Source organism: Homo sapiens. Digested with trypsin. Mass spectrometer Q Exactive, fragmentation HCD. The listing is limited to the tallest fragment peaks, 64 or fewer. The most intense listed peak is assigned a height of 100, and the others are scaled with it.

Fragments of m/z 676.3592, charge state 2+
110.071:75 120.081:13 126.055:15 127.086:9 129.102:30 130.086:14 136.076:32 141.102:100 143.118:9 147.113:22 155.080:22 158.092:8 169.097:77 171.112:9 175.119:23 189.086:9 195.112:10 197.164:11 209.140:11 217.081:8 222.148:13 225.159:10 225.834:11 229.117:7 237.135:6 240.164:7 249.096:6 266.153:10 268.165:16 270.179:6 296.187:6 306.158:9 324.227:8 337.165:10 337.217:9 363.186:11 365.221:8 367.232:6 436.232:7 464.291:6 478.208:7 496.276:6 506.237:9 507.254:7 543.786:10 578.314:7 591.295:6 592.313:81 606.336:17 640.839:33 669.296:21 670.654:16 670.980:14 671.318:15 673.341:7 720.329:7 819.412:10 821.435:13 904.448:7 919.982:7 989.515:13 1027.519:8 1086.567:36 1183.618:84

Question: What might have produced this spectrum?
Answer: APPPGIVEIDSEK
Match confidence: very strong
Other possibilities: n/a

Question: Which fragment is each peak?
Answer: 147.11 is y1, 363.19 is y3, 478.21 is y4, 591.30 is y5, 819.41 is y7, 1086.57 is y10, 543.79 is y10²⁺, 1183.62 is y11, 592.31 is y11²⁺, 640.84 is y12²⁺, 169.10 is b2, 266.15 is b3, 129.10 is y1-H2O, 130.09 is y1-NH3, 141.10 is a2, 127.09 is internal-PG-CO, 143.12 is internal-GI-CO, 155.08 is internal-PG, 171.11 is internal-GI, 189.09 is internal-SE-CO, 195.11 is internal-PP, 217.08 is internal-SE, 229.12 is internal-VE, 268.17 is internal-PGI, 270.18 is internal-GIV, 367.23 is internal-PGIV, 496.28 is internal-PGIVE

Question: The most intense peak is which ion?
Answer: That's a2 at m/z 141.102, in other words the first 2 residues (AP), charge 1+, minus CO.

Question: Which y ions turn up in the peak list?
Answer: y1, y3, y4, y5, y7, y10, y11 and y12.